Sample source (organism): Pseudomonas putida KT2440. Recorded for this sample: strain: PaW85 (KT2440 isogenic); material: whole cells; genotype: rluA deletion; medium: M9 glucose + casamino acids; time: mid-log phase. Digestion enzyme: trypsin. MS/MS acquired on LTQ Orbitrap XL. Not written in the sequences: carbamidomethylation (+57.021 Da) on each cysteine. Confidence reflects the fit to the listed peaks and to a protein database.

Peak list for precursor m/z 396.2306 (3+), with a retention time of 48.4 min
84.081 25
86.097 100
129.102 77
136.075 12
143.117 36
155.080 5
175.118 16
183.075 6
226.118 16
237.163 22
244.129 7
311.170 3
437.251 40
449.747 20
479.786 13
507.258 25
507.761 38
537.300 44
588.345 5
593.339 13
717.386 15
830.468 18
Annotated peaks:
237.163 → y4 2+
588.345 → y5
717.386 → y6
830.468 → y7
479.786 → y8 2+
537.300 → y9 2+
129.102 → y1-H2O
84.081 → imm. K-NH3
86.097 → imm. L/I
Best candidate: IDKLEDGRLK (0.99)
PTMs: none
Theoretical neutral mass: 1185.6717 Da
Share of listed intensity explained: 57%
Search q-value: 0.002
Source protein: Glutathione reductase (gor, Q88GA5)
Taxon: Pseudomonas putida
Observed mass: 1185.670 Da
Residues whose order the peaks leave open: G7-K10